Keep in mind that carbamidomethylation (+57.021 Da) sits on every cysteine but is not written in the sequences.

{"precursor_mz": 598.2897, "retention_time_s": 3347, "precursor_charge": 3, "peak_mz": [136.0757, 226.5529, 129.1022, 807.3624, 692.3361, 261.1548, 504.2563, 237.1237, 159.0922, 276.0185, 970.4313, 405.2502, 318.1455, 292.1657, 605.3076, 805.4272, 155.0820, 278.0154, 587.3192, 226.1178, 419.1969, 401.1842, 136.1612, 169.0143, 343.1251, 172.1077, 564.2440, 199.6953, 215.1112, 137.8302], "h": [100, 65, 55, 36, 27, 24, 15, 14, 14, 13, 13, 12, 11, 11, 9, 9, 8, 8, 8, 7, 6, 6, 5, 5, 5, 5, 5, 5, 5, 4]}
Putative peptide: YKIPGYTYDSTGWNK
Estimated confidence: high, 99%
Modified residues: none
Formula: C84H117N19O25
Calculated monoisotopic mass: 1791.8468 Da
Matched intensity: 67%
Backbone bonds with an ion: 8 of 14
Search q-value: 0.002
Source protein: S8 family serine peptidase (NA23_05775, A0AAI8CLQ9)
Taxon: Fervidobacterium islandicum
Precursor neutral mass: 1791.847 Da
Peptide ends: one end was not made by the enzyme
Explained peaks:
- y2, 261.1548
- y4, 504.2563
- y5, 605.3076
- y6, 692.3361
- y7, 807.3624
- y8, 970.4313
- b2, 292.1657
- b3, 405.2502
- y1-H2O, 129.1022
- b7-H2O, 805.4272
- internal PG, 155.0820
- internal PGY, 318.1455
- Imm-Y, 136.0757
- Imm-W, 159.0922

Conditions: The analysed material came from Fervidobacterium islandicum. Conditions of this sample: strain: H-21; genome: CP126499. Proteins were proteolysed with trypsin. MS used: Orbitrap Exploris 480.